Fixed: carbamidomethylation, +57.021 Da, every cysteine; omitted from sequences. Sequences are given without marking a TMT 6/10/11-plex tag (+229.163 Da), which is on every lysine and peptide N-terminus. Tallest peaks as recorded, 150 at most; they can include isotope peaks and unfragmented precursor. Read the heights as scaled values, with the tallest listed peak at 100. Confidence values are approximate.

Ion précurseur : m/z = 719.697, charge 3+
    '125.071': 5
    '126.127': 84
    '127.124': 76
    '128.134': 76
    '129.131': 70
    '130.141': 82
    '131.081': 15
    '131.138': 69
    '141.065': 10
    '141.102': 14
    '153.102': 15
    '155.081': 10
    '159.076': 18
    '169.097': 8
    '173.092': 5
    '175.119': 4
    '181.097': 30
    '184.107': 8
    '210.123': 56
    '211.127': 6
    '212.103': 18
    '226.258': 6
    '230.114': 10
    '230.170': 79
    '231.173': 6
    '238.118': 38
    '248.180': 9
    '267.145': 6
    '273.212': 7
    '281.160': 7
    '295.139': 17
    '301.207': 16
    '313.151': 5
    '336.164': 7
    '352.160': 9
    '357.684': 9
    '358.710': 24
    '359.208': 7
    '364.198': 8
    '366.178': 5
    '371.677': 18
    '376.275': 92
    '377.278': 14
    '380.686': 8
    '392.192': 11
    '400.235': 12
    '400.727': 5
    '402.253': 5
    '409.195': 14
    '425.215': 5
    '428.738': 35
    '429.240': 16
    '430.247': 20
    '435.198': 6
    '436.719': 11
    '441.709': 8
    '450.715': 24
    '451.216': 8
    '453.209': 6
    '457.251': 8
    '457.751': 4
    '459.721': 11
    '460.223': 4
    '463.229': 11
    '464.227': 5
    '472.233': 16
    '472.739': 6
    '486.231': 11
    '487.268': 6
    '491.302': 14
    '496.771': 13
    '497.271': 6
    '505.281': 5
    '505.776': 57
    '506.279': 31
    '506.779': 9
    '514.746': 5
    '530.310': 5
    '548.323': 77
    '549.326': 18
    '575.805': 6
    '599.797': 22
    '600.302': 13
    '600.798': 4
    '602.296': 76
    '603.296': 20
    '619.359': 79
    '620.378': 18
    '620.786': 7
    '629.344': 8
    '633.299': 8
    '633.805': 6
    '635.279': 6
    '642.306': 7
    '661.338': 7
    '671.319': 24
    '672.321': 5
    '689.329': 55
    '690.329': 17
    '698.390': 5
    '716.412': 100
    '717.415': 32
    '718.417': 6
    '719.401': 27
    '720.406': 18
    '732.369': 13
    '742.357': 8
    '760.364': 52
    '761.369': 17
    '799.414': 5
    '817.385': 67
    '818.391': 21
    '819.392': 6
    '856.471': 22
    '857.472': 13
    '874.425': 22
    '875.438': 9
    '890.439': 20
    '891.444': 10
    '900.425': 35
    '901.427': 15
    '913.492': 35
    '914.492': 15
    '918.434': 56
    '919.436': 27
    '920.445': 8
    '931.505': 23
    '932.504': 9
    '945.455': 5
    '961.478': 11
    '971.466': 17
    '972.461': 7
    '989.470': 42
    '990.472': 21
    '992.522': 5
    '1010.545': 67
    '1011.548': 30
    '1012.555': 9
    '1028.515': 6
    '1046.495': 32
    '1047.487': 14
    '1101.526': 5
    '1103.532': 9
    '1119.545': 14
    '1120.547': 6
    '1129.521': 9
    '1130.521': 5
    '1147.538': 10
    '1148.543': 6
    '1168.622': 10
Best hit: AEGDSAGTAGTPGGT[Dehydrated]PAGDK (very likely)
Mods: dehydration on T15; Calculated monoisotopic mass: 2156.0751 Da; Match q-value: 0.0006; Source protein: SWI/SNF-related matrix-associated actin-dependent regulator of chromatin subfamily D member 2 (SMARCD2, Q92925); Position in protein: 207-226; Taxon: Homo sapiens; Measured neutral mass: 2156.069 Da; Residues the ladder does not order: G14-T15
Labelled peaks:
716.412,y5
376.275,y1
126.127,tag reporter
130.141,tag reporter
230.170,whole tag
619.359,y4
548.323,y3
127.124,tag reporter
602.296,b4
128.134,tag reporter
129.131,tag reporter
131.138,tag reporter
1010.545,y9
817.385,b7
505.776,y9++
918.434,b8
689.329,b5
760.364,b6
989.470,b9
238.118,int. GT[Dehydrated]P
428.738,y7++
913.492,y8
900.425,b8-H2O
1046.495,b10
717.415,y5 isotope
506.279,y9++ isotope
181.097,int. T[Dehydrated]P
1011.548,y9 isotope
919.436,b8 isotope
671.319,b5-H2O
358.710,y5++
856.471,y7
818.391,b7 isotope
990.472,b9 isotope
890.439,a8
603.296,b4 isotope
430.247,b2
159.076,int. SA
549.326,y3 isotope
212.103,int. PGG
971.466,b9-H2O
295.139,int. PGGT[Dehydrated]
690.329,b5 isotope
761.369,b6 isotope
301.207,b1
429.240,y7++ isotope
914.492,y8 isotope
901.427,b8-H2O isotope
153.102,int. T[Dehydrated]P-CO
131.081,int. SA-CO
377.278,y1 isotope
491.302,y2
141.102,int. PA-CO
1119.545,a11
732.369,a6
496.771,y9-H2O++
857.472,y7 isotope
961.478,a9
463.229,int. PGGT[Dehydrated]PA
392.192,int. PGGT[Dehydrated]P
141.065,int. GT[Dehydrated]
155.081,int. PG
230.114,int. AGT
1147.538,b11
891.444,a8 isotope
1168.622,y11
1129.521,b11-H2O
1012.555,y9 2nd isotope
506.779,y9++ 2nd isotope
742.357,b6-H2O
457.251,y8++
169.097,int. PA
920.445,b8 2nd isotope
661.338,a5
972.461,b9-H2O isotope
273.212,a1
359.208,y5++ isotope
819.392,b7 2nd isotope
1120.547,a11 isotope
487.268,b3
1148.543,b11 isotope
718.417,y5 2nd isotope
575.805,y11-H2O++
231.173,whole tag isotope
497.271,y9-H2O++ isotope
313.151,int. GTPG
672.321,b5-H2O isotope
530.310,y3-H2O
173.092,int. TA
464.227,int. PGGT[Dehydrated]PA isotope
1130.521,b11-H2O isotope
402.253,a2
457.751,y8++ isotope

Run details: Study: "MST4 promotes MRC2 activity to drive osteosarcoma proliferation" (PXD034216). The sample derives from Homo sapiens. The sample: strain: SaOS-2; material: osteosarcoma cells; tmt mix: MST4 overexpression and empty vector control, three replicates each. The digest was prepared with trypsin. MS/MS on Orbitrap Fusion, fragmentation by HCD.